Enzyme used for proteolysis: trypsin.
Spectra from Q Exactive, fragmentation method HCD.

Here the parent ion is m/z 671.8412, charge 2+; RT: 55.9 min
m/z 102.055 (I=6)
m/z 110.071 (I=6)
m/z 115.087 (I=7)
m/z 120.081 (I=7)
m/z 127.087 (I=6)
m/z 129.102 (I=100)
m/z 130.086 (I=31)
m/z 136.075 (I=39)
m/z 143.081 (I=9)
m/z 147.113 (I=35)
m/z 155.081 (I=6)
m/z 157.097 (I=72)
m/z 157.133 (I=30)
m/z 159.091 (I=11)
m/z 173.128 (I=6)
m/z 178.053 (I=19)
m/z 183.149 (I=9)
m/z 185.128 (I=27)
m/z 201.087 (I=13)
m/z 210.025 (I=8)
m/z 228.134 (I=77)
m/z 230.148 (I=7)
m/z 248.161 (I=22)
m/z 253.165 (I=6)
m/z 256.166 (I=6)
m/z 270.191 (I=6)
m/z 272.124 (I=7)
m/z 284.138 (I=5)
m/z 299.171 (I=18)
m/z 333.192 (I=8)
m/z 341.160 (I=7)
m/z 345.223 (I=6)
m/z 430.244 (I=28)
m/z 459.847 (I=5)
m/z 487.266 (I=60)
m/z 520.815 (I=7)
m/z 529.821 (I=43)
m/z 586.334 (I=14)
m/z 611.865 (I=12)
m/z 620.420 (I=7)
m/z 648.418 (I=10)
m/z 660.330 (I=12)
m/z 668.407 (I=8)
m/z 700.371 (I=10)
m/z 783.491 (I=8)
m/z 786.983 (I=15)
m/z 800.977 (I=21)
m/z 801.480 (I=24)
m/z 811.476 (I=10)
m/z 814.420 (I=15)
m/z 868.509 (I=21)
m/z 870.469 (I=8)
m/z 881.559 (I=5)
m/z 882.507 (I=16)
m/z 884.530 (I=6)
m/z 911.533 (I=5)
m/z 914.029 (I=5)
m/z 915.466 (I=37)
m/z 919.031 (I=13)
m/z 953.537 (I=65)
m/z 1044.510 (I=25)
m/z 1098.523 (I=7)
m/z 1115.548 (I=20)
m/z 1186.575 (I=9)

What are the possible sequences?
  (+43.01)-LAAETNNVGPWK: 90%

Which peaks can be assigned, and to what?
102.055 → imm. E
115.087 → internal AA-CO
127.087 → internal GP-CO
129.102 → a1
130.086 → y1-NH3
143.081 → internal AA
147.113 → y1
155.081 → internal GP
157.097 → b1
159.091 → imm. W
201.087 → internal AE
228.134 → b2
272.124 → internal AAE
284.138 → internal PW
299.171 → b3
333.192 → y2
341.160 → internal GPW
430.244 → y3
487.266 → y4
586.334 → y5
700.371 → y6
814.420 → y7
915.466 → y8
1044.510 → y9
1098.523 → y10-NH3
1115.548 → y10
1186.575 → y11

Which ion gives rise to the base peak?
Identity of m/z 129.102: a1 - the first residue (L), charge 1+, minus CO.